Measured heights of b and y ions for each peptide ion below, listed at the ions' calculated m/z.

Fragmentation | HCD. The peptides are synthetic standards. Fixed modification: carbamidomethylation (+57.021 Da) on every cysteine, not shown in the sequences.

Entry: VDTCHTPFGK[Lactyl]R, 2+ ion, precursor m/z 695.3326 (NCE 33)
1290.590 = 1 <y10>
1215.546 = 1 <b10>
1015.430 = 1 <b9>
914.484 = 29 <y7>
777.425 = 44 <y6>
676.378 = 100 <y5>
579.325 = 4 <y4>
457.746 = 6 <y7(2+)>
432.257 = 7 <y3>
389.216 = 1 <y6(2+)>
375.235 = 1 <y2>
316.150 = 4 <b3>
215.103 = 10 <b2>
175.119 = 12 <y1>

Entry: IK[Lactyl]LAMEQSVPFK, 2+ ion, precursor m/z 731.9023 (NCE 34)
1349.713 = 2 <y11>
1149.597 = 23 <y10>
1036.513 = 19 <y9>
965.476 = 11 <y8>
834.436 = 8 <y7>
758.412 = 5 <b6>
705.393 = 4 <y6>
585.315 = 7 <b10(2+)>
577.334 = 6 <y5>
498.329 = 5 <b4>
490.302 = 4 <y4>
427.292 = 13 <b3>
391.234 = 100 <y3>
314.207 = 48 <b2>
294.181 = 9 <y2>
147.113 = 44 <y1>

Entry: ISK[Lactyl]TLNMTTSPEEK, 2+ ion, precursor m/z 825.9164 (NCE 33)
1450.709 = 9 <y12>
1250.593 = 67 <y11>
1149.546 = 41 <y10>
1036.462 = 54 <y9>
922.419 = 37 <y8>
791.378 = 41 <y7>
690.330 = 26 <y6>
589.283 = 34 <y5>
502.287 = 9 <b4>
502.251 = 100 <y4>
401.239 = 7 <b3>
276.155 = 17 <y2>
201.123 = 20 <b2>
147.113 = 36 <y1>

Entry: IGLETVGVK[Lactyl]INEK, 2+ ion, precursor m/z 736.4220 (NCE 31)
1301.731 = 1 <y11>
1188.647 = 2 <y10>
1059.604 = 7 <y9>
958.557 = 5 <y8>
859.488 = 14 <y7>
703.398 = 5 <y5>
670.377 = 1 <b7>
651.369 = 1 <y11(2+)>
613.356 = 2 <b6>
514.287 = 1 <b5>
503.282 = 2 <y4>
430.248 = 2 <y7(2+)>
413.239 = 4 <b4>
284.197 = 66 <b3>
276.155 = 2 <y2>
171.113 = 100 <b2>
147.113 = 6 <y1>